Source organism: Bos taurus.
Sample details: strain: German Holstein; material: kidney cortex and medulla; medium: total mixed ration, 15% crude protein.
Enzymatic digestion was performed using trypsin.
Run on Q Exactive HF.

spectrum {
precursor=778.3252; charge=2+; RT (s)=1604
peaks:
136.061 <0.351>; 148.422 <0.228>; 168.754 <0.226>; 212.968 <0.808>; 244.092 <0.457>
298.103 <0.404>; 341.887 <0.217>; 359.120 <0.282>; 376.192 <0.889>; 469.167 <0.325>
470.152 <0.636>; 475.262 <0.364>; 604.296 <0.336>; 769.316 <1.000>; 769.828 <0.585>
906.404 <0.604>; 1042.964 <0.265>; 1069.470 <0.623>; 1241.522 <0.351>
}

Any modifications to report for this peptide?
Yes, the peptide has propionamide on C8.

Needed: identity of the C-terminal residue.
R, arginine.

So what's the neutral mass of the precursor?
1554.636 Da, calculated as (m/z − 1.00728) × 2.

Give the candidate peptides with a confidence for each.
QDAGDYQC[+71.0371]EVSNR - firm, 99%

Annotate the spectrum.
ion	m/z
prec-H2O^2	769.32
y3	376.19
b5-NH3	470.15
y8	1069.47
y7	906.40
b2	244.09
b3-NH3	298.10
y4	475.26
y10	1241.52
y5	604.30
b5-H2O	469.17
int(DAGD)	359.12